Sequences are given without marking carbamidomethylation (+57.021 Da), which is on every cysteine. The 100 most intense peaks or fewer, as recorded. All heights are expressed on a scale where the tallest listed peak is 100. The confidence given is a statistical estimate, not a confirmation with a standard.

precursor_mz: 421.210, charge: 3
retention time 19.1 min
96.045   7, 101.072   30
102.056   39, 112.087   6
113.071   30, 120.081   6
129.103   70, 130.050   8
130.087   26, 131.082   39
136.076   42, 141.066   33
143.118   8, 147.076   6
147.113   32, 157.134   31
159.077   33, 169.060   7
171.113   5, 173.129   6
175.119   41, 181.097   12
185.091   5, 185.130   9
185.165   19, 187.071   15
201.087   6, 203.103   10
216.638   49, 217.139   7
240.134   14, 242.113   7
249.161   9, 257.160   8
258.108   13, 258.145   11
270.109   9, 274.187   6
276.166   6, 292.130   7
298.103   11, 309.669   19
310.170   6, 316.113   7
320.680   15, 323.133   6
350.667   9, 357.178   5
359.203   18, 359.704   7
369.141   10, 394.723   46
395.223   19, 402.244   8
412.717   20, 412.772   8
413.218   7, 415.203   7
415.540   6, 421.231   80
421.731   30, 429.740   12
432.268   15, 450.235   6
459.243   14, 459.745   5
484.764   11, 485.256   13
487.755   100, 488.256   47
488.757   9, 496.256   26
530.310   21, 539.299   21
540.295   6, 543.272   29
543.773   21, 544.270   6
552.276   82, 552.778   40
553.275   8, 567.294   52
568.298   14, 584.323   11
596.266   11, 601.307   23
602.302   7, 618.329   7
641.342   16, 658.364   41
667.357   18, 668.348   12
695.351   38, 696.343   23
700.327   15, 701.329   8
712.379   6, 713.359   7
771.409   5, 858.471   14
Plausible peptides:
  GTEGEAVADTRR	secure
Mods: none
Intensity explained: 44%
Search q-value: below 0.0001
Order not fixed by the main ion series: G1-T2, A8-D9, T10-R11
Annotated peaks: 102.056 [imm. E]; 112.087 [imm. R-NH3]; 131.082 [a2]; 141.066 [b2-H2O]; 159.077 [b2]; 175.119 [y1]; 216.638 [y3++]; 217.139 [y3++ M+1]; 258.108 [int GEA]; 270.109 [b3-H2O]; 298.103 [int EGE-H2O]; 309.669 [y5++]; 310.170 [y5++ M+1]; 316.113 [int EGE]; 357.178 [int GEAV]; 359.203 [y6++]; 359.704 [y6++ M+1]; 394.723 [y7++]; 395.223 [y7++ M+1]; 415.203 [precursor-H2O+++]; 415.540 [precursor-H2O+++ M+1]; 432.268 [y3]; 450.235 [y8-H2O++]; 459.243 [y8++]; 459.745 [y8++ M+1]; 487.755 [y9++]; 488.256 [y9++ M+1]; 488.757 [y9++ M+2]; 543.272 [y10-H2O++]; 543.773 [y10-H2O++ M+1]; 544.270 [y10-H2O++ M+2]; 552.276 [y10++]; 552.778 [y10++ M+1]; 553.275 [y10++ M+2]; 601.307 [y5-NH3]; 618.329 [y5]; 771.409 [y7-NH3]

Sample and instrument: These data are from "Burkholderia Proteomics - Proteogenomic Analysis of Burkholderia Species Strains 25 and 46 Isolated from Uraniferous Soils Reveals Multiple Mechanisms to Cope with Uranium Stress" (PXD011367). Sample origin: Burkholderia sp. H5.7(2011). Sample conditions: strain: SRS-46; genome: SAMN08567954; material: cells; treatment: uranyl nitrate; dose: 1000 µM uranium; time: 1 day; medium: 4 M medium with 0.04% yeast extract. The sample was digested using trypsin. The measurements were made on Q Exactive.